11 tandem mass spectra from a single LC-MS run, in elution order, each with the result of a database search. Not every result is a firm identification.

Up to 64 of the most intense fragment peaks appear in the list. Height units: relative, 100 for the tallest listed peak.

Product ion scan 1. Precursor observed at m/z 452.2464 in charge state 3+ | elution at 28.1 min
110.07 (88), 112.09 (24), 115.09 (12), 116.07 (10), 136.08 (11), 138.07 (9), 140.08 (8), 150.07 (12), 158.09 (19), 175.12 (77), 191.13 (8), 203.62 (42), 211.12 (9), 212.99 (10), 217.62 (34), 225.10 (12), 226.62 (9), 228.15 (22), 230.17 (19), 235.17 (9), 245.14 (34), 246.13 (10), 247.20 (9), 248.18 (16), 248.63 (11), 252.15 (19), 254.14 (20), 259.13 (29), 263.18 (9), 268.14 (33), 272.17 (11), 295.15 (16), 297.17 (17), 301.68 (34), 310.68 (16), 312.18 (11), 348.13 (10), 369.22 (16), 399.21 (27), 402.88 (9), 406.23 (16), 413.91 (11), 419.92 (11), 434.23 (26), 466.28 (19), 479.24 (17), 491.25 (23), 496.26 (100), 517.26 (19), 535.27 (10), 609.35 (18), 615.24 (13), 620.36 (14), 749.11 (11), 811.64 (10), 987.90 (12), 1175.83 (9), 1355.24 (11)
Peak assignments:
- 175.12: y1
- 434.23: b2
- 491.25: b3
- 158.09: y1-NH3
- 406.23: a2
- 112.09: imm(R-NH3)
- 230.17: whole tag
Suggested sequence: (tmt)-M(ox)GGLFSRWR
P(correct): 30%
Lower-ranked matches: something unlisted (70%)

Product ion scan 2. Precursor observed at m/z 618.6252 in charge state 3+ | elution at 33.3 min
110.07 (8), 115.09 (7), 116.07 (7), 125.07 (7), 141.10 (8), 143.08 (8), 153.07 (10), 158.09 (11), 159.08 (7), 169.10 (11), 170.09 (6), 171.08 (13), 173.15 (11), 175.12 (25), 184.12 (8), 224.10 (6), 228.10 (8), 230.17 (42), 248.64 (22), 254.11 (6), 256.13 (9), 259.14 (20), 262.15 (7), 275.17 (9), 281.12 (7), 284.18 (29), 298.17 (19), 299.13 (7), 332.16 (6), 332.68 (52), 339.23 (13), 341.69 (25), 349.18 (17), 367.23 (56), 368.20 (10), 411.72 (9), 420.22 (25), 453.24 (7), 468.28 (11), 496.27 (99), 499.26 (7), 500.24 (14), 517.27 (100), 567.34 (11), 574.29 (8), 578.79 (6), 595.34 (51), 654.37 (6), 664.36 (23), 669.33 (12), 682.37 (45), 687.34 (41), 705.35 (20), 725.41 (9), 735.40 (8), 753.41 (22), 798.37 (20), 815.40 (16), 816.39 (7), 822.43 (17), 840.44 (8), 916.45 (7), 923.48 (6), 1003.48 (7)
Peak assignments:
- 175.12: y1
- 262.15: y2
- 349.18: y3
- 420.22: y4
- 517.27: y5
- 259.14: y5++
- 367.23: b1
- 184.12: b1++
- 496.27: b2
- 248.64: b2++
- 595.34: b3
- 298.17: b3++
- 682.37: b4
- 341.69: b4++
- 753.41: b5
- 840.44: b6
- 578.79: b9++
- 158.09: y1-NH3
- 332.16: y3-NH3
- 499.26: y5-H2O
- 500.24: y5-NH3
- 687.34: y7-H3PO4
- 815.40: y8-H3PO4
- 916.45: y9-H3PO4
- 1003.48: y10-H3PO4
- 664.36: b4-H2O
- 332.68: b4-H2O++
- 735.40: b5-H2O
- 368.20: b5-H2O++
- 822.43: b6-H2O
- 411.72: b6-H2O++
- 923.48: b7-H2O
- 339.23: a1
- 468.28: a2
- 567.34: a3
- 654.37: a4
- 725.41: a5
- 141.10: int(PA-CO)
- 159.08: int(SA)
- 169.10: int(PA)
- 256.13: int(PAS)
- 110.07: imm(H)
- 230.17: whole tag
Suggested sequence: (tmt)-HEVSASTQST(ph)PASSR
P(correct): 75%
Lower-ranked matches: (tmt)-HEVSAST(ph)QSTPASSR (15%)

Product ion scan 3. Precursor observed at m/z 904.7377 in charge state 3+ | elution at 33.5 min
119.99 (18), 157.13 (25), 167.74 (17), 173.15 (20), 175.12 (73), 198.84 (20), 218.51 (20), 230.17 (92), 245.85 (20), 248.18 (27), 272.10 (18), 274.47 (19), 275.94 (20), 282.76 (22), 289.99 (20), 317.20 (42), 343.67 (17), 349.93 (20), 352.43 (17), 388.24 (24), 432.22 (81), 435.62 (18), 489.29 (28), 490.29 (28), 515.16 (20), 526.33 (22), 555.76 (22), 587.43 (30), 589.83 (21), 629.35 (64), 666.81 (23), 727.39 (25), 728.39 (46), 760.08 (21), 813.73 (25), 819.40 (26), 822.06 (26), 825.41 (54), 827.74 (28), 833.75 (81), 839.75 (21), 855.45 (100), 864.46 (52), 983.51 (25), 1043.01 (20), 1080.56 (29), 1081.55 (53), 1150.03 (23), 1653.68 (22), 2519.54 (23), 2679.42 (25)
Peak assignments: no assignments
Suggested sequence: no peptide assigned

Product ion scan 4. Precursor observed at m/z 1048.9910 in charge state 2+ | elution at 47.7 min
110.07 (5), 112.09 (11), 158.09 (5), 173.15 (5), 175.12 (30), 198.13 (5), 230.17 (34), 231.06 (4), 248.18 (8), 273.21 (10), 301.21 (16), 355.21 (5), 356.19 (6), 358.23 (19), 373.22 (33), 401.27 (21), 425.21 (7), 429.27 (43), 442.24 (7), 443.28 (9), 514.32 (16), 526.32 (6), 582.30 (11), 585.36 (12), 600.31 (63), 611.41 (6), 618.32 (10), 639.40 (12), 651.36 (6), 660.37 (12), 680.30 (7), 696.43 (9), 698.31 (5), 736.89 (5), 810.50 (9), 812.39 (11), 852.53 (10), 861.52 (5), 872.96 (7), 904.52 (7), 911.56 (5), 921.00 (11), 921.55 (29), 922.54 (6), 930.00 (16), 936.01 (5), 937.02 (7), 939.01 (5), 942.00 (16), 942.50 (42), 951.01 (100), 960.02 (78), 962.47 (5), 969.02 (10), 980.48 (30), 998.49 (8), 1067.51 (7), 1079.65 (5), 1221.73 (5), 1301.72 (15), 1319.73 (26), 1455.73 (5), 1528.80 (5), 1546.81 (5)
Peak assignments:
- 175.12: y1
- 373.22: y3
- 301.21: b1
- 358.23: b2
- 429.27: b3
- 526.32: b4
- 639.40: b5
- 696.43: b6
- 852.53: b7
- 158.09: y1-NH3
- 355.21: y3-H2O
- 356.19: y3-NH3
- 442.24: y4-H3PO4
- 600.31: y6-H3PO4
- 812.39: y8-H3PO4
- 980.48: y10-H3PO4
- 921.55: b8-H3PO4
- 1301.72: b12-H3PO4
- 651.36: b12-H3PO4++
- 273.21: a1
- 401.27: a3
- 611.41: a5
- 112.09: imm(R-NH3)
- 230.17: whole tag
Suggested sequence: (tmt)-AGAPLGRS(ph)PAPDSAS(ph)PTR
P(correct): 95%

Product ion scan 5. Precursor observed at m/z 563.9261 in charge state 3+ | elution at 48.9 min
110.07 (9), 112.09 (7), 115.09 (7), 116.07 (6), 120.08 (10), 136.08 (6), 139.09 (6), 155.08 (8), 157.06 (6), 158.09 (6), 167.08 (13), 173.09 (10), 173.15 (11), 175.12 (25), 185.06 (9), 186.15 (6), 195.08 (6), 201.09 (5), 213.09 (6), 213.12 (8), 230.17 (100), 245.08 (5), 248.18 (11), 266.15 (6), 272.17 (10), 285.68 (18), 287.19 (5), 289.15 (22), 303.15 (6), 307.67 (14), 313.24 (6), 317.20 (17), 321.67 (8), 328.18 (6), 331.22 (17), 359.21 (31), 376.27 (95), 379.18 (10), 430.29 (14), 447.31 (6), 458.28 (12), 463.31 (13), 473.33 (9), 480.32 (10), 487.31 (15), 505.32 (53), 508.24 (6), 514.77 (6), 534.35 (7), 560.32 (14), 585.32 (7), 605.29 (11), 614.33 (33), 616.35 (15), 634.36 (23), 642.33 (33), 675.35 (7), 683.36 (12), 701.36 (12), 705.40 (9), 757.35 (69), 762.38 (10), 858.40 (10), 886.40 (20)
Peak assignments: no assignments
Suggested sequence: no reliable match

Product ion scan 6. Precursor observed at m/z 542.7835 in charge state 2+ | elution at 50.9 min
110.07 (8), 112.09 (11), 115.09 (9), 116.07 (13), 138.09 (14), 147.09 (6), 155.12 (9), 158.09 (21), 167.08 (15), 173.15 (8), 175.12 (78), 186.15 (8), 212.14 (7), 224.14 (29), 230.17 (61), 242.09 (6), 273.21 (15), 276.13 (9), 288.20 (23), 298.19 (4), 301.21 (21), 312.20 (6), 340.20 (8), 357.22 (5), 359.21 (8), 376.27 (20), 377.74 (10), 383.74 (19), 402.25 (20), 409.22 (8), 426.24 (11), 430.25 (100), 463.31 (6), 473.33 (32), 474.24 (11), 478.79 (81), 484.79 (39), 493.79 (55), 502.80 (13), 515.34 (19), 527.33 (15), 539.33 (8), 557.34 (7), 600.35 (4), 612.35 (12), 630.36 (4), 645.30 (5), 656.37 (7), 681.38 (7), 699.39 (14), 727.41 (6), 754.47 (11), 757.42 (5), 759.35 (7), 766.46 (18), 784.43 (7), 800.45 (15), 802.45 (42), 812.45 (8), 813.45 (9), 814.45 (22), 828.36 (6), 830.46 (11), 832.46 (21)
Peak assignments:
- 175.12: y1
- 288.20: y2
- 301.21: b1
- 430.25: b2
- 630.36: b4
- 158.09: y1-NH3
- 357.22: y3-H3PO4
- 557.34: y5-H3PO4
- 612.35: b4-H2O
- 699.39: b5-H3PO4
- 273.21: a1
- 402.25: a2
- 515.34: a3
- 493.79: precursor-H3PO4++
- 112.09: imm(R-NH3)
- 230.17: whole tag
Suggested sequence: (tmt)-AEISS(ph)IR
P(correct): 50%
Lower-ranked matches: (tmt)-AELSS(ph)IR (25%); something unlisted (25%)

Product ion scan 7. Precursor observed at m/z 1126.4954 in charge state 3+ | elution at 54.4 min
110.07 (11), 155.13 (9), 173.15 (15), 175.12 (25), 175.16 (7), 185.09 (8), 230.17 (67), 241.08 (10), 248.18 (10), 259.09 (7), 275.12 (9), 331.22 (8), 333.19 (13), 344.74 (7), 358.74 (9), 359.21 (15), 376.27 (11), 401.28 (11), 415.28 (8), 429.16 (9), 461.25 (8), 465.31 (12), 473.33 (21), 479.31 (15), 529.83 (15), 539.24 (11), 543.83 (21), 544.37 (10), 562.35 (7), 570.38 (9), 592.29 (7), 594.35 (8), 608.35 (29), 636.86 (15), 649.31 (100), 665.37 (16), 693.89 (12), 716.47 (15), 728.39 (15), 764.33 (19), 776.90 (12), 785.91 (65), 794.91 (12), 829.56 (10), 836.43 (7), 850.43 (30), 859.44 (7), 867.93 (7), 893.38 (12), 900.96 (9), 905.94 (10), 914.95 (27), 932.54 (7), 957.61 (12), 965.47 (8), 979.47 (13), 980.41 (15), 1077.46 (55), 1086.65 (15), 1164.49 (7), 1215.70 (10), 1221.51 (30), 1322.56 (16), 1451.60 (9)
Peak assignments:
- 175.12: y1
- 333.19: y3
- 461.25: y4
- 592.29: y5
- 649.31: y6
- 764.33: y7
- 893.38: y8
- 980.41: y9
- 1077.46: y10
- 539.24: y10++
- 1164.49: y11
- 1221.51: y12
- 1322.56: y13
- 1451.60: y14
- 359.21: b1
- 716.47: b2
- 358.74: b2++
- 829.56: b3
- 415.28: b3++
- 957.61: b4
- 479.31: b4++
- 1086.65: b5
- 543.83: b5++
- 1215.70: b6
- 608.35: b6++
- 636.86: b7++
- 665.37: b8++
- 693.89: b9++
- 728.39: b10-H3PO4++
- 785.91: b11-H3PO4++
- 850.43: b12-H3PO4++
- 914.95: b13-H3PO4++
- 979.47: b14-H3PO4++
- 331.22: a1
- 185.09: int(SP)
- 241.08: int(EE-H2O)
- 259.09: int(EE)
- 429.16: int(PSED)
- 230.17: whole tag
Suggested sequence: (tmt)-EK(tmt)LQEEGGGS(ph)DEEETGSPSEDGMQSAR
P(correct): 99%

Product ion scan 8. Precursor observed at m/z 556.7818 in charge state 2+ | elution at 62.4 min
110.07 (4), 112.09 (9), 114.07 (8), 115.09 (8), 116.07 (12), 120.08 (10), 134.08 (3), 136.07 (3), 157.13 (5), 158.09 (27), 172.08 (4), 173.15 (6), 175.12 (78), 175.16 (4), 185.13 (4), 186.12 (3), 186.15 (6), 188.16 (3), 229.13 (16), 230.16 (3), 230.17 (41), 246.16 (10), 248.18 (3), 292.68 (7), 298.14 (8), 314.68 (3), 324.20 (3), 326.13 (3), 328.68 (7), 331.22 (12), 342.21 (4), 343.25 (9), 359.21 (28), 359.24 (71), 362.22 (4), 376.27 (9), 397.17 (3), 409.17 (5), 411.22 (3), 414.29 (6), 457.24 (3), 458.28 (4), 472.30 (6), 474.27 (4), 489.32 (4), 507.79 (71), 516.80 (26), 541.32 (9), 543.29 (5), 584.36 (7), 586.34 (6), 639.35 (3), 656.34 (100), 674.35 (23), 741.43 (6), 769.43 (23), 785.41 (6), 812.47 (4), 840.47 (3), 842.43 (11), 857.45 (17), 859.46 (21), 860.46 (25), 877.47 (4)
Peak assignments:
- 175.12: y1
- 246.16: y2
- 359.24: y3
- 474.27: y4
- 359.21: b1
- 472.30: b2
- 158.09: y1-NH3
- 229.13: y2-NH3
- 342.21: y3-NH3
- 457.24: y4-NH3
- 543.29: y5-H3PO4
- 541.32: b3-H3PO4
- 656.34: b4-H3PO4
- 769.43: b5-H3PO4
- 840.47: b6-H3PO4
- 331.22: a1
- 507.79: precursor-H3PO4++
- 157.13: int(LA-CO)
- 185.13: int(LA)
- 112.09: imm(R-NH3)
- 230.17: whole tag
Suggested sequence: (tmt)-ELS(ph)DLAR
P(correct): 50%
Lower-ranked matches: (tmt)-EIS(ph)DIAR (45%)

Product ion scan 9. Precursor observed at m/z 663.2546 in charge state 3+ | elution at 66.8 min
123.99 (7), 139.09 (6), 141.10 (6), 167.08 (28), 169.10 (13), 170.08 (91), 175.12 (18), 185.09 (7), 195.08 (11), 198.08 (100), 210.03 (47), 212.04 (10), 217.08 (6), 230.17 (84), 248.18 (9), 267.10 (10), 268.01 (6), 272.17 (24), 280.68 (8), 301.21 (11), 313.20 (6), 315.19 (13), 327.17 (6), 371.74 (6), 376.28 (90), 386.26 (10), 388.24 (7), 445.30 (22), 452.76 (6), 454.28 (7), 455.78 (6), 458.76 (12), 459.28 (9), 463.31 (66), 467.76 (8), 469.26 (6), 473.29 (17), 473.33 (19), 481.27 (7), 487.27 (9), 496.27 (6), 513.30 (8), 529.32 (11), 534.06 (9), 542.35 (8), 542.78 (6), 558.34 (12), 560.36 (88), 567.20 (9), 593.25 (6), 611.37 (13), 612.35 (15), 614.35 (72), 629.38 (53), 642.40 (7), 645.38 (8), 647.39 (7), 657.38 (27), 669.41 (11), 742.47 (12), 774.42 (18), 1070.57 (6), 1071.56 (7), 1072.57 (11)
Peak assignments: no assignments
Suggested sequence: not identified

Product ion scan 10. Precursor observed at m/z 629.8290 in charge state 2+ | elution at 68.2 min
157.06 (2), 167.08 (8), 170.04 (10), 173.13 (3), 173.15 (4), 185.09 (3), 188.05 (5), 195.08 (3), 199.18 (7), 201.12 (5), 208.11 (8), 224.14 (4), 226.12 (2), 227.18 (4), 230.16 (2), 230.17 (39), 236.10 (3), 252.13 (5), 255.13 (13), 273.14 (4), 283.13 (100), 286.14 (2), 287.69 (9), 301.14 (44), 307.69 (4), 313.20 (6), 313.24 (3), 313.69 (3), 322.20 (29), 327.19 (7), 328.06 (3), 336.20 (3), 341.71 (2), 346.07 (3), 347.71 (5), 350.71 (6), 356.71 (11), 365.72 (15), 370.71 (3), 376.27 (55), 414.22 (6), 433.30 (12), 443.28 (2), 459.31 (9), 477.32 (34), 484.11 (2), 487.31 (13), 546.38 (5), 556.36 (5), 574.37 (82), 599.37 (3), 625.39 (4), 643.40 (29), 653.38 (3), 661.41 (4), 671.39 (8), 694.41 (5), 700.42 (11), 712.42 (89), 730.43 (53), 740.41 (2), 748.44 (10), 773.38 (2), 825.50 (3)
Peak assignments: no assignments
Suggested sequence: not identified

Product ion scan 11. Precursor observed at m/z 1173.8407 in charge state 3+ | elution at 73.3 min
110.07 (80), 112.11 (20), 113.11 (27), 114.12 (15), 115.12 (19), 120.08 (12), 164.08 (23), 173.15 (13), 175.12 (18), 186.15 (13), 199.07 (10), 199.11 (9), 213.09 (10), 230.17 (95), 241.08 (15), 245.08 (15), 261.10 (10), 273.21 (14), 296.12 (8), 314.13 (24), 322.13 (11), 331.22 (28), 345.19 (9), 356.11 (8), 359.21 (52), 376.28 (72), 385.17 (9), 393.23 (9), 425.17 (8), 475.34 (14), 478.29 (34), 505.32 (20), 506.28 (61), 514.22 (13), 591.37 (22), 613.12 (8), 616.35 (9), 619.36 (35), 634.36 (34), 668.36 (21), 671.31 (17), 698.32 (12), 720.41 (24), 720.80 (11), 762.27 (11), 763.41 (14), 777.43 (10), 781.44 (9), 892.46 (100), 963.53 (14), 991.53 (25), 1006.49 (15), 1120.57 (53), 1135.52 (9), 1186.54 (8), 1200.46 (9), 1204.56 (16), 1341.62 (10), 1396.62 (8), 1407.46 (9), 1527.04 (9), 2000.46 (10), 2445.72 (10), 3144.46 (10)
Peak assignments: no assignments
Suggested sequence: unassigned

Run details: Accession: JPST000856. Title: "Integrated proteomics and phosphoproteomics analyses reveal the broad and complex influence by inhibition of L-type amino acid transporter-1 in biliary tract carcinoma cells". Sample: Homo sapiens. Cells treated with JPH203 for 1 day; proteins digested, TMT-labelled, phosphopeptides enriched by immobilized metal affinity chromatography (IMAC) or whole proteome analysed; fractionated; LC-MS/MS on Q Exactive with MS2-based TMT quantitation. Digestion: trypsin. The spectra were recorded on Q Exactive.